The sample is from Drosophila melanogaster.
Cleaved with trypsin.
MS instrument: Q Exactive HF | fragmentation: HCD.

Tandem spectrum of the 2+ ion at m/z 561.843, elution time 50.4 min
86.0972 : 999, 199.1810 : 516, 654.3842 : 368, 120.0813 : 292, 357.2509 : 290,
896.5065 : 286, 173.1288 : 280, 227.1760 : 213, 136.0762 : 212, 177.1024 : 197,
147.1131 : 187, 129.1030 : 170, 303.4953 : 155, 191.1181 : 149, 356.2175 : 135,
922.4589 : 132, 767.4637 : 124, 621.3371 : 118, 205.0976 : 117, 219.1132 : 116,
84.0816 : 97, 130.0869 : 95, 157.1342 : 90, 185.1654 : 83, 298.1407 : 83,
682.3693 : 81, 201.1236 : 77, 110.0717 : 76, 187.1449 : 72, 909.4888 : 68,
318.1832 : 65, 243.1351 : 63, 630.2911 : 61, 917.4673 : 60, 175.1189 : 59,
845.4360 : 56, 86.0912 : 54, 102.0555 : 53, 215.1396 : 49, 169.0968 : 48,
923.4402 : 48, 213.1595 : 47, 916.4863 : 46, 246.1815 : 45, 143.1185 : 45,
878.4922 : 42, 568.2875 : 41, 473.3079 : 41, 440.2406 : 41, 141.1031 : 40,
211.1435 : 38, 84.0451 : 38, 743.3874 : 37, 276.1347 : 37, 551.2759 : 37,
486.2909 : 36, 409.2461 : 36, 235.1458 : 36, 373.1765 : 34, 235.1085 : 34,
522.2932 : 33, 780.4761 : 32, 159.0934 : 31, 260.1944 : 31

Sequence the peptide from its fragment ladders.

The neutral mass of the precursor (m/z 561.843, 2+) is 1121.671 Da.

Beginning at water plus a proton (19.018), read the y ions from the C-terminus:
y1 147.1131: +128.0953 = K
y2 260.1944: +113.0813 = L/I
y3 357.2509: +97.0565 = P
y4 486.2909: +129.0400 = E
y6 654.3842: +168.0933 = perhaps A + P (order unknown)
y7 767.4637: +113.0795 = L/I
y8 896.5065: +129.0428 = E
Difference between MH+ and the last y ion: 226.17 = perhaps L/I + L/I

With a proton (1.007) as the starting point, the b ladder from the N-terminus reads:
b2 227.1760: +226.1687 = perhaps L/I + L/I
b3 356.2175: +129.0415 = E

Partial sequence: [226.1687]EL[168.0933]EPLK. Each L may be isoleucine.

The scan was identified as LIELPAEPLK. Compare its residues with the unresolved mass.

LI accounts for the 226.1687 gap (calc. 226.168).
PA accounts for the 168.0933 gap (calc. 168.090).
The whole peptide comes to 1121.670 Da, against 1121.671 measured.

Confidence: firm, 99%
Peak labels:
* 147.1131 = y1+
* 260.1944 = y2+
* 357.2509 = y3+
* 486.2909 = y4+
* 654.3842 = y6+
* 767.4637 = y7+
* 896.5065 = y8+
* 227.1760 = b2+
* 356.2175 = b3+
* 129.1030 = y1-H2O+
* 130.0869 = y1-NH3+
* 878.4922 = y8-H2O+
* 440.2406 = y8-NH3++
* 199.1810 = a2+
* 141.1031 = int(PA-CO)
* 169.0968 = int(PA)
* 211.1435 = int(LP)
* 215.1396 = int(IE-CO)
* 243.1351 = int(IE)
* 298.1407 = int(PAE)
* 84.0451 = immonium E-H2O
* 84.0816 = immonium K-NH3
* 86.0972 = immonium L/I
* 102.0555 = immonium E